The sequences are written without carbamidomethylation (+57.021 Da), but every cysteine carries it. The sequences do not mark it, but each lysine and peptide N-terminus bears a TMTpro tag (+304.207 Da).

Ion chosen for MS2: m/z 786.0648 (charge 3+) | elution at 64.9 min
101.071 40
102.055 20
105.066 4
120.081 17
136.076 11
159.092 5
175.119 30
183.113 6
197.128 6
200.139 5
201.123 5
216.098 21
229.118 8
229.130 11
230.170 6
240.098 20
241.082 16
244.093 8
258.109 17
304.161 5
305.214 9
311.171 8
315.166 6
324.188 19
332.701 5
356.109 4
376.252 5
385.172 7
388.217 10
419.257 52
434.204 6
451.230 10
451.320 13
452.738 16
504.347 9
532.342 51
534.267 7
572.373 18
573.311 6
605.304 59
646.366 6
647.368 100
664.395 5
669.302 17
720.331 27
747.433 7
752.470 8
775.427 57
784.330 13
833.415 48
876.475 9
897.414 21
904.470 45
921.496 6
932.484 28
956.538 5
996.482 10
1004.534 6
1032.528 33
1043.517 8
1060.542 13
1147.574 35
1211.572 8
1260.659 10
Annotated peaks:
101.071	Imm-Q
102.055	Imm-E
120.081	Imm-F
175.119	y1
183.113	int. LS-H2O
201.123	int. LS
216.098	int. SQ
229.118	int. LD
240.098	int. QE-H2O
244.093	int. DQ
258.109	int. QE
304.161	y2
305.214	tag ion
315.166	int. SQV
419.257	b1
434.204	y3-NH3
451.230	y3
504.347	a2
532.342	b2
534.267	y4-CH4SO
605.304	y5-CH4SO
647.368	b3
669.302	y5
720.331	y6-CH4SO
747.433	a4
775.427	b4
784.330	y6
833.415	y7-CH4SO
876.475	a5
897.414	y7
904.470	b5
932.484	y8-CH4SO
996.482	y8
1004.534	a6
1032.528	b6
1060.542	y9-CH4SO
1147.574	y10-CH4SO
1211.572	y10
1260.659	y11-CH4SO
Peptide: NLDQEQLSQVLDAM(+15.99)FER - 0.99
PTMs: oxidation on M14
Monoisotopic mass: 2355.1701 Da
Error: +1.0 ppm
Matched intensity: 81%
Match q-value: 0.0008
Protein's organism: Homo sapiens
Neutral mass: 2355.173 Da

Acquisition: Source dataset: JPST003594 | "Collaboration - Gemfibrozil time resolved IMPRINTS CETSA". The analysed material came from Homo sapiens. Sample details: strain: PC3; fraction: 5. Protease: trypsin. The peptide ions were fragmented by HCD; the mass spectrometer was Q Exactive.